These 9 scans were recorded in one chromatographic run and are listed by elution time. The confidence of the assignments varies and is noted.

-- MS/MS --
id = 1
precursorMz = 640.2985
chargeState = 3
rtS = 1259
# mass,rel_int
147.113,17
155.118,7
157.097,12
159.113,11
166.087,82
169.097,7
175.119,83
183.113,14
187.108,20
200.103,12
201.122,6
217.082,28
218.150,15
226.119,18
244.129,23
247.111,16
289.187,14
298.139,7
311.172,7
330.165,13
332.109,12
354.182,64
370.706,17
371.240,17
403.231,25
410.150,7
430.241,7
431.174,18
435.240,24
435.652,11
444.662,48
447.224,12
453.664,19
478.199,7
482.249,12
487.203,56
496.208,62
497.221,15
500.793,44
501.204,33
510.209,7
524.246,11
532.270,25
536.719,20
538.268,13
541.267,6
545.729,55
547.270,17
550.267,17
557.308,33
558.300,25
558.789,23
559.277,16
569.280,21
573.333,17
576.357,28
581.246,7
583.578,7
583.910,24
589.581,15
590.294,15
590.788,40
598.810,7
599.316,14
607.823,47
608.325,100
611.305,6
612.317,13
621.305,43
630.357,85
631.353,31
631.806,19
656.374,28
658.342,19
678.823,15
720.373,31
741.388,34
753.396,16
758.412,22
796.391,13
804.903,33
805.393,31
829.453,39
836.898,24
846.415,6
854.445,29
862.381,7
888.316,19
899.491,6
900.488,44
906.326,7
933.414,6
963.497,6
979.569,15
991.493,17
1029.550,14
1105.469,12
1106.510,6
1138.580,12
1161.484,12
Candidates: {"VM(ox)STQAM(ox)FHTALQHER": "90%"}
Assigned peaks:
mz,ion
175.119,y1
569.280,y4
753.396,y6
854.445,y7
991.493,y8
1138.580,y9
678.823,y11++
836.898,y14++
247.111,b2
183.113,b2-CH4SO
Another precursor seems to contribute: VSEDKVADLM(ox)R (2+), giving b2 187.108, b4 431.174, y3 435.240, y4 550.267, y5 621.305, b6 658.342, y6 720.373, y8 963.497

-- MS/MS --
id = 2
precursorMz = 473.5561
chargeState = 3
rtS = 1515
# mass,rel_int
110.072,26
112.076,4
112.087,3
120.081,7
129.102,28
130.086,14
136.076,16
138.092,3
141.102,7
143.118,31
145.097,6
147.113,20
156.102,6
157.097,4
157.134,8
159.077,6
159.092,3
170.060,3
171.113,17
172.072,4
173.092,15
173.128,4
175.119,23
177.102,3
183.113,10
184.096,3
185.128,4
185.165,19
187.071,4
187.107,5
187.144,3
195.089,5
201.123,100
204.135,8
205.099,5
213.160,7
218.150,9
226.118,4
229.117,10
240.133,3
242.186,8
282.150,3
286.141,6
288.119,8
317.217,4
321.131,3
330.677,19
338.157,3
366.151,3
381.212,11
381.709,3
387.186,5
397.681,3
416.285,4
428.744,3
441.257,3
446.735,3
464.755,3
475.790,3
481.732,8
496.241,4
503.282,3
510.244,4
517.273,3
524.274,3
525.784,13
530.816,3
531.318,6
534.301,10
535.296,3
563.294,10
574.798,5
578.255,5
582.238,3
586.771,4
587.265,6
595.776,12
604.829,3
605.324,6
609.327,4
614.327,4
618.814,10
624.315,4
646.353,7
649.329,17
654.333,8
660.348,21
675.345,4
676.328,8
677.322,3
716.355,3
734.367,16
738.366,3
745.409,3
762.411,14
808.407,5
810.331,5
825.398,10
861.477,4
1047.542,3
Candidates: {"DLGNGHSEIDYAK": "99%"}
Assigned peaks:
mz,ion
147.113,y1
218.150,y2
381.212,y3
496.241,y4
609.327,y5
738.366,y6
825.398,y7
481.732,y8++
510.244,y9++
595.776,y11++
229.117,b2
286.141,b3
810.331,b8
129.102,y1-H2O
130.086,y1-NH3
586.771,y11-H2O++
587.265,y11-NH3++
201.123,a2
366.151,internal GNGH
110.072,H immonium
136.076,Y immonium

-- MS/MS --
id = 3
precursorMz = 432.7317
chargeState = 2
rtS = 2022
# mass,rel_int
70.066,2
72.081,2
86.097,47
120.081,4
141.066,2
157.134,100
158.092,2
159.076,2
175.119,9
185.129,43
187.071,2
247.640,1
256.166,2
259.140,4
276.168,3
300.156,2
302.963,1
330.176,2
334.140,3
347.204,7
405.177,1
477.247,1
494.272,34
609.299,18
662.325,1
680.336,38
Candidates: {"ALADFATR": "99%"}
Assigned peaks:
mz,ion
175.119,y1
276.168,y2
347.204,y3
494.272,y4
247.640,y4++
609.299,y5
680.336,y6
185.129,b2
256.166,b3
158.092,y1-NH3
259.140,y2-NH3
330.176,y3-NH3
477.247,y4-NH3
662.325,y6-H2O
157.134,a2
159.076,internal AD-CO
187.071,internal AD
300.156,internal LAD
334.140,internal ADF
405.177,internal ADFA
86.097,L/I immonium
120.081,F immonium

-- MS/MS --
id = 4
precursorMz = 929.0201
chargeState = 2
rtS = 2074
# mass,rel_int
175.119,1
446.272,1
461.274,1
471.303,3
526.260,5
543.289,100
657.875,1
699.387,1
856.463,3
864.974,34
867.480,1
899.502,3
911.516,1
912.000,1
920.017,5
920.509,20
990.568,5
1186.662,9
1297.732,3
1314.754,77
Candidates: {"RLSADPARPYAVVLGGSK": "60%", "none of these": "40%"}
Assigned peaks:
mz,ion
461.274,y5
990.568,y10
1314.754,y13
657.875,y13++
543.289,b5
867.480,b8
1297.732,y13-NH3
526.260,b5-NH3
920.017,precursor-H2O++
920.509,precursor-NH3++

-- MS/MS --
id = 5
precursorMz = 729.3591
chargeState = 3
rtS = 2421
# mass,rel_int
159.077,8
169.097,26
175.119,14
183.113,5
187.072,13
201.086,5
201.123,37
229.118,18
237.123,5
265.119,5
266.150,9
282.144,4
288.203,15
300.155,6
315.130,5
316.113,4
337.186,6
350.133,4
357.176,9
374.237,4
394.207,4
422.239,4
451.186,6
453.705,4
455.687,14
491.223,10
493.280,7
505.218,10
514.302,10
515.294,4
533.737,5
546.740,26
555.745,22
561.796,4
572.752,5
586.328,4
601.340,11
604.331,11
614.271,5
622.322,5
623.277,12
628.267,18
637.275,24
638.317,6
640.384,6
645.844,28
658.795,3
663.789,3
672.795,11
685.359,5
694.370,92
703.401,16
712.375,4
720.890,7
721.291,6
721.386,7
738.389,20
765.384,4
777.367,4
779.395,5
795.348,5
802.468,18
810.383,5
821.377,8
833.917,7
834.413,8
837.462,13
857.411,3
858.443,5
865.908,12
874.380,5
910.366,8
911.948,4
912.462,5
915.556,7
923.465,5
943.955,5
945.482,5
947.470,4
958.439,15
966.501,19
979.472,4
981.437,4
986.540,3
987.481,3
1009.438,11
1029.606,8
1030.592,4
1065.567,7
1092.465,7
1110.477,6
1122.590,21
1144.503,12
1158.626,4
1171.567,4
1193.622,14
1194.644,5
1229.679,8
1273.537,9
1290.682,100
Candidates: {"DLAGVSDADINKITHENAM(ox)R": "90%"}
Assigned peaks:
mz,ion
175.119,y1
874.380,y7
865.908,y15++
943.955,y17++
979.472,y18++
229.118,b2
300.155,b3
357.176,b4
810.383,y7-CH4SO
923.465,y8-CH4SO
911.948,y17-CH4SO++
947.470,y18-CH4SO++
282.144,b3-H2O
201.123,a2
Another precursor seems to contribute: EVAENLVVTEGAVK (2+), giving y4 374.237, y6 604.331, y7 703.401, y8 802.468, y9 915.556, y12 1229.679

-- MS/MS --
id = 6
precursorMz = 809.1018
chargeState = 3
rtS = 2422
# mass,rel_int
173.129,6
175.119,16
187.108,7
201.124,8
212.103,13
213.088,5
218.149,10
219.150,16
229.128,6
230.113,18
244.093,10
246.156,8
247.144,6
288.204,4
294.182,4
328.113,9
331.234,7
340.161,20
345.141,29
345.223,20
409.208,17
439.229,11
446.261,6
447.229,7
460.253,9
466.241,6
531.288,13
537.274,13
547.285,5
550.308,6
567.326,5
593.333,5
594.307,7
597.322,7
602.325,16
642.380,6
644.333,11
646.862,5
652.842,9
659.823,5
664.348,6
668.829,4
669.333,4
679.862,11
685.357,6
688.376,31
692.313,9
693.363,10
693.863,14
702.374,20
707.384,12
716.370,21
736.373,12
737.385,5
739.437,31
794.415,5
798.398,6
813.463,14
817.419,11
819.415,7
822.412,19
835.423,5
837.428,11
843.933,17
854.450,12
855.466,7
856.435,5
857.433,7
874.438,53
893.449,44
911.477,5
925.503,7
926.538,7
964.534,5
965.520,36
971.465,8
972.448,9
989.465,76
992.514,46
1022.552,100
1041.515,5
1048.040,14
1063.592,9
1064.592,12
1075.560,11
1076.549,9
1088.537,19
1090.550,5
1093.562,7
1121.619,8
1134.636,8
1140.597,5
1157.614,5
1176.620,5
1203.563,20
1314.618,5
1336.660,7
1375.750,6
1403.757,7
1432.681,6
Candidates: {"FVFRGETKPNQVPDAPPVDLAK": "99%"}
Assigned peaks:
mz,ion
218.149,y2
331.234,y3
446.261,y4
642.380,y6
739.437,y7
925.503,y9
1022.552,y10
1121.619,y11
247.144,b2
550.308,b4
736.373,b6
837.428,b7
965.520,b8
1176.620,b10
652.842,b11++
1403.757,b12
702.374,b12++
843.933,b15++
1048.040,b19++
201.124,y2-NH3
819.415,b7-H2O
644.333,b11-NH3++
693.363,b12-H2O++
693.863,b12-NH3++
835.423,b15-NH3++
219.150,a2
1375.750,a12
294.182,internal PPV
340.161,internal PNQ
409.208,internal PPVD
439.229,internal PNQV
593.333,internal PPVDLA
Another precursor seems to contribute: SLQHAGIDAVTQDVDGTNAADVAR (3+), giving y1 175.119, y2 246.156, y3 345.223, y4 460.253, b4 466.241, y5 531.288, b5 537.274, y6 602.325, b7 707.384, y7 716.370, y8 817.419, b8 822.412, y9 874.438, b9 893.449, y10 989.465, b10 992.514, y11 1088.537, b11 1093.562, y12 1203.563

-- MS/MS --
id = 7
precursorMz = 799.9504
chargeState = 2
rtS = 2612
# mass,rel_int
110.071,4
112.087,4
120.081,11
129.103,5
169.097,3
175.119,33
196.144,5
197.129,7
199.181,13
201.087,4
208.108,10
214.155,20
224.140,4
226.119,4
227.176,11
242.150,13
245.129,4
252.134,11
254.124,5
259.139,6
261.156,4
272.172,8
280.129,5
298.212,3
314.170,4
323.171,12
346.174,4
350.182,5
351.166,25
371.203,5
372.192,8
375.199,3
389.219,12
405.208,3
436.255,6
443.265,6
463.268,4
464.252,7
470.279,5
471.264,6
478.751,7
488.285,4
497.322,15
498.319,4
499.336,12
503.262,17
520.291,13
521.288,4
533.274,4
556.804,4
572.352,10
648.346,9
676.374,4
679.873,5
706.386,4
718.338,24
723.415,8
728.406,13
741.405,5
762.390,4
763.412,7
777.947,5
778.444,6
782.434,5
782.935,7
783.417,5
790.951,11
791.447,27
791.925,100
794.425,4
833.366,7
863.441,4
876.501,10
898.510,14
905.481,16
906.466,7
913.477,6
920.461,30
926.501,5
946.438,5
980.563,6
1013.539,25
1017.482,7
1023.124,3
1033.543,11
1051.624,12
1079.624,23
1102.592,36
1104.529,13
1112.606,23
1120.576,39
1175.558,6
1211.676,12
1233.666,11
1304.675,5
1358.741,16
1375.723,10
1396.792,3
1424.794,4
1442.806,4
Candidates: {"LLNRPELSGVPFTR": "90%"}
Assigned peaks:
mz,ion
175.119,y1
520.291,y4
676.374,y6
763.412,y7
876.501,y8
1102.592,y10
227.176,b2
497.322,b4
723.415,b6
980.563,b9
1079.624,b10
1424.794,b13
259.139,y2-NH3
706.386,b6-NH3
199.181,a2
1051.624,a10
1396.792,a13
790.951,precursor-H2O++
791.447,precursor-NH3++
346.174,internal PFT
112.087,R-NH3 immonium
120.081,F immonium

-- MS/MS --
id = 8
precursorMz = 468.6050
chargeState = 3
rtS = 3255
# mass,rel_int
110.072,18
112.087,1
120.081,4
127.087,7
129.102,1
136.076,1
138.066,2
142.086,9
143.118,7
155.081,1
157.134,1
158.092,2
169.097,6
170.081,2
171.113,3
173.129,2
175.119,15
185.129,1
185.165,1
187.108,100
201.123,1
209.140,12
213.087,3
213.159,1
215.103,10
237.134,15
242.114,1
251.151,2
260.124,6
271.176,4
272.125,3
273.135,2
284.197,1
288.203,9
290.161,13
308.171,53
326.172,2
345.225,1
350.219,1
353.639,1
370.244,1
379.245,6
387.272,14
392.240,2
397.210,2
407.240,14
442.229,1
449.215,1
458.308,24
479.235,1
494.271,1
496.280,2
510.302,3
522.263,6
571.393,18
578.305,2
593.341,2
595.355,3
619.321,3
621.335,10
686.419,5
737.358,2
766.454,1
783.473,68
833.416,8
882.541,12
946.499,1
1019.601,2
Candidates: {"DVGIHVPDIAVLR": "99%"}
Assigned peaks:
mz,ion
175.119,y1
288.203,y2
387.272,y3
458.308,y4
571.393,y5
686.419,y6
783.473,y7
392.240,y7++
882.541,y8
1019.601,y9
510.302,y9++
595.355,y11++
215.103,b2
272.125,b3
522.263,b5
621.335,b6
833.416,b8
946.499,b9
158.092,y1-NH3
271.176,y2-NH3
370.244,y3-NH3
187.108,a2
494.271,a5
593.341,a6
143.118,internal GI-CO
157.134,internal IA-CO
171.113,internal GI
185.129,internal IA
185.165,internal VL-CO
209.140,internal HV-CO
213.087,internal PD
213.159,internal VL
237.134,internal HV
251.151,internal IH
284.197,internal IAV
308.171,internal GIH
326.172,internal PDI
350.219,internal IHV
397.210,internal PDIA
407.240,internal VGIH
449.215,internal HVPD
496.280,internal PDIAV
110.072,H immonium
112.087,R-NH3 immonium

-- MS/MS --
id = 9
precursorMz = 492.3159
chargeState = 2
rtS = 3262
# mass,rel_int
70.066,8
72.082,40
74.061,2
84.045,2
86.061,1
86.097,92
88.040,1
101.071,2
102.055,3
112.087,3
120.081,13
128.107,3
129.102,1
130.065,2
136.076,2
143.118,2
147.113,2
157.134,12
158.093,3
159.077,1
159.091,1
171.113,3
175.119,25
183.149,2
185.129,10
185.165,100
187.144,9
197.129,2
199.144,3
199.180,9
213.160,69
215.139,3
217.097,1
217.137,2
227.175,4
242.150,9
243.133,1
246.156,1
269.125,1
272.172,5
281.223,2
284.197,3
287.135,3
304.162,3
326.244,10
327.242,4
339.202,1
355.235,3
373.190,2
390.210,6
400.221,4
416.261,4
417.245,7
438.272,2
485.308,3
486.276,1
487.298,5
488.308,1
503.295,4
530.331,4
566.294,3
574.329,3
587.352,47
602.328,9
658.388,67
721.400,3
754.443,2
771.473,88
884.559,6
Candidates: {"VLLAGLLER": "99%"}
Assigned peaks:
mz,ion
175.119,y1
304.162,y2
417.245,y3
530.331,y4
587.352,y5
658.388,y6
771.473,y7
884.559,y8
213.160,b2
326.244,b3
158.093,y1-NH3
287.135,y2-NH3
400.221,y3-NH3
754.443,y7-NH3
185.165,a2
143.118,internal GL-CO
157.134,internal LA-CO
171.113,internal GL
185.129,internal LA
199.180,internal LL-CO
215.139,internal LE-CO
227.175,internal LL
242.150,internal LAG
243.133,internal LE
284.197,internal GLL
355.235,internal LLAG
72.082,V immonium
84.045,E-H2O immonium
86.097,L/I immonium
102.055,E immonium
112.087,R-NH3 immonium

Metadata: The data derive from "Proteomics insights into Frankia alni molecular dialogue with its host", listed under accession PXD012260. The sample derives from Frankia alni ACN14a. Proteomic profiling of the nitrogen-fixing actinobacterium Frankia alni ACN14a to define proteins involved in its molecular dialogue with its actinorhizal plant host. The digestion used trypsin. MS used: Q Exactive.